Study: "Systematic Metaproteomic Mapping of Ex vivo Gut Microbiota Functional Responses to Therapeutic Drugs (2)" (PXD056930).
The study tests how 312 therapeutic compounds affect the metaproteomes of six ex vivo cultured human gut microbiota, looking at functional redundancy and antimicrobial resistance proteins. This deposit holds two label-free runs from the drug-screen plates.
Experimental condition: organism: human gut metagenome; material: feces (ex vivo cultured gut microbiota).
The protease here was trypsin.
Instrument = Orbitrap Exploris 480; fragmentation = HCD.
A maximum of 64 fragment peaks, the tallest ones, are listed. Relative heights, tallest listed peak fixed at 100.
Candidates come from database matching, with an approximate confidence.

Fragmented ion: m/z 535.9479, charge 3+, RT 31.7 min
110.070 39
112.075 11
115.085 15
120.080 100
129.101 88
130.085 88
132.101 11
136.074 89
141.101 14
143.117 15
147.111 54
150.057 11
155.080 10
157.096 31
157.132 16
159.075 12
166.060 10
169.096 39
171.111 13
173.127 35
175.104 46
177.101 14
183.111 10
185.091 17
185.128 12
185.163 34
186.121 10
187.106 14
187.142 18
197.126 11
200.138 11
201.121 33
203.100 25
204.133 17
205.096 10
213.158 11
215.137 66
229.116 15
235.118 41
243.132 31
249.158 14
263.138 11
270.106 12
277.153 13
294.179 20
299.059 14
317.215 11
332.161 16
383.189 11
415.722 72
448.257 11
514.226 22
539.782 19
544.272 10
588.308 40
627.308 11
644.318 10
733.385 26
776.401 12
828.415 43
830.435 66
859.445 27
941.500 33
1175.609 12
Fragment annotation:
y1: 147.111
y2: 294.179
y4: 544.272
y7: 828.415
y8: 941.500
y9^2: 539.782
y10: 1175.609
y10^2: 588.308
b2: 203.100
y1-H2O: 129.101
y1-NH3: 130.085
y2-NH3: 277.153
y11-NH3^2: 644.318
b2-H2O: 185.091
a2: 175.104
imm(H): 110.070
imm(F): 120.080
imm(Y): 136.074
Best match: TTVEPHIGQVSYFK, probability 99%
PTMs: none; Formula: C74H112N18O22; Mass error: +1.3 ppm; Explained intensity: 44%; Bonds covered: 8 of 13; Order not shown by the fragments: V3-E4, G8-V10, S11-Y12